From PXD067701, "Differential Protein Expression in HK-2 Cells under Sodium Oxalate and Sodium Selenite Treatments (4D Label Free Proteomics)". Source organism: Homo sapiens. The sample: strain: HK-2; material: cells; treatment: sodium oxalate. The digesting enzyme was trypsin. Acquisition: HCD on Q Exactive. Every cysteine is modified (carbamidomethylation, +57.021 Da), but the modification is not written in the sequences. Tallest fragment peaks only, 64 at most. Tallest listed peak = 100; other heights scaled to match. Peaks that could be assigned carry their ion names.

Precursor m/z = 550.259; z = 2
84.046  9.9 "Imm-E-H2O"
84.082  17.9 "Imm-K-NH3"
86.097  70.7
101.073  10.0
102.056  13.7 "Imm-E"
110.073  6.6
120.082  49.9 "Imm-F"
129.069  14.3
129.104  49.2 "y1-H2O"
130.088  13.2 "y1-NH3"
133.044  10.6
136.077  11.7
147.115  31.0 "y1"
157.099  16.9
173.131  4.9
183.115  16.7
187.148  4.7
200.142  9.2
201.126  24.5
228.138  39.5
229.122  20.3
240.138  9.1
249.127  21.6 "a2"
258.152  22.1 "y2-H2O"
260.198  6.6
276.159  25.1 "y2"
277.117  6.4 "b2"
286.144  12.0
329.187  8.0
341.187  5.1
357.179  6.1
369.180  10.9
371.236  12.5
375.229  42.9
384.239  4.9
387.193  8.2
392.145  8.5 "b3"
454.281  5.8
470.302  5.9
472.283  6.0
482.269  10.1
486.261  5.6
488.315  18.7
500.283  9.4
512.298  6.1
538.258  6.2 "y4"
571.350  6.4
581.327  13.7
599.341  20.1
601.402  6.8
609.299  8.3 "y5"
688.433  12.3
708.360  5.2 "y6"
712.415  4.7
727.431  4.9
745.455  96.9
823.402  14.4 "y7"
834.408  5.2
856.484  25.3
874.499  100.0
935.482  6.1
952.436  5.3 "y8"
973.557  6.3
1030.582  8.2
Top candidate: FEDVAFDEK - 95%
PTMs: none
Calculated mass: 1098.4870 Da
Cleavages seen: 7 of 8
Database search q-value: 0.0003
Observed mass: 1098.503 Da
Termini: one end was not made by the enzyme